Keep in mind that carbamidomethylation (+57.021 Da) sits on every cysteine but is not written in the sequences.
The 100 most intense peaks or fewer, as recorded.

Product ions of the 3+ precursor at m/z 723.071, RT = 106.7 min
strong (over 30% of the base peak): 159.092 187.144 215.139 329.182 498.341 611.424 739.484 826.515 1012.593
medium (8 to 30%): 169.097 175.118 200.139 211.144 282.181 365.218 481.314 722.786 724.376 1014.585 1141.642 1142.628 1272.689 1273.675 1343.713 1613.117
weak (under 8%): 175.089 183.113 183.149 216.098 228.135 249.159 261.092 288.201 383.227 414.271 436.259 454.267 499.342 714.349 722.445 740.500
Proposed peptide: TINIPALTAMEWSQLPLLR
Assignment confidence: 99%
Close rivals: nothing close
Modified residues: none
Molecular formula: C99H163N25O27S
Monoisotopic mass: 2166.1871 Da
Bond coverage: 12 of 18
Neutral mass: 2166.191 Da
Stretches of unproven order: T1-I2, I4-T8, P16-L17
What each peak is:
mz,ion
175.118,y1
288.201,y2
498.341,y4
611.424,y5
739.484,y6
826.515,y7
1012.593,y8
1141.642,y9
1272.689,y10
1343.713,y11
215.139,b2
329.182,b3
481.314,y4-NH3
187.144,a2
169.097,int PA
183.149,int IP-CO
200.139,int IN-CO
211.144,int IP
216.098,int SQ
228.135,int IN
261.092,int ME
282.181,int IPA
383.227,int PALT
454.267,int PALTA
159.092,immonium W
499.342,y4 isotope

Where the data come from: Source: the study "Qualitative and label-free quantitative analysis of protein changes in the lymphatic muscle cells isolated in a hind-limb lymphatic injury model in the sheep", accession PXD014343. Sample organism: Ovis aries. Sample conditions: material: primary lymphatic muscle cells (cultured); medium: DMEM high glucose with 10% fetal bovine serum; pooling: cells pooled from three sheep by leg of origin. Proteins were subjected to digestion with trypsin. The experiment used Q Exactive as its mass spectrometer.